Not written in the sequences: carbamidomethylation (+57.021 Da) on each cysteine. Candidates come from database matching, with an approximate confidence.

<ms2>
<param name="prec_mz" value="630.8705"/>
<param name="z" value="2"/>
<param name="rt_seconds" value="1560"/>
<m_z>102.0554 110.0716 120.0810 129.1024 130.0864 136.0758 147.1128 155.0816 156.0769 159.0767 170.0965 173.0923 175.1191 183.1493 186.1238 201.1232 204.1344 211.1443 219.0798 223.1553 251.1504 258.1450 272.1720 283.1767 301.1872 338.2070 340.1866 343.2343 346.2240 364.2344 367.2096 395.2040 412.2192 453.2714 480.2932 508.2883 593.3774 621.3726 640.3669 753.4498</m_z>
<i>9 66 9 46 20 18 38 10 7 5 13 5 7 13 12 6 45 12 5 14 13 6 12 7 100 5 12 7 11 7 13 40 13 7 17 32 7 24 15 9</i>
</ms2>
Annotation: y1 147.1128 | y2 204.1344 | y3 301.1872 | y6 640.3669 | y7 753.4498 | b2 159.0767 | b3 258.1450 | b4 395.2040 | b5 508.2883 | b6 621.3726 | y1-18 129.1024 | y1-17 130.0864 | y2-18 186.1238 | y3-18 283.1767 | y4-18 412.2192 | a4 367.2096 | a5 480.2932 | a6 593.3774 | internal-PG 155.0816 | internal-LP-28 183.1493 | internal-LP 211.1443 | internal-HI-28 223.1553 | internal-HI 251.1504 | internal-PLE 340.1866 | internal-HIL 364.2344 | internal-LPLE 453.2714 | imm. E 102.0554 | imm. H 110.0716
Candidate sequences:
1. TGVHILPLEPGK | firm, 99%
Elemental formula: C58H97N15O16 | Calculated mass: 1259.7238 Da | Precursor mass error: +2.1 ppm | Matched intensity: 85% | Bonds covered: 8 of 11 | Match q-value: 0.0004 | Precursor neutral mass: 1259.726 Da

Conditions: The biological material was derived from Equus caballus. Recorded for this sample: material: synovial fluid; extract: ProteoMiner depleted. Enzyme used for proteolysis: trypsin. Acquisition was done on Q Exactive.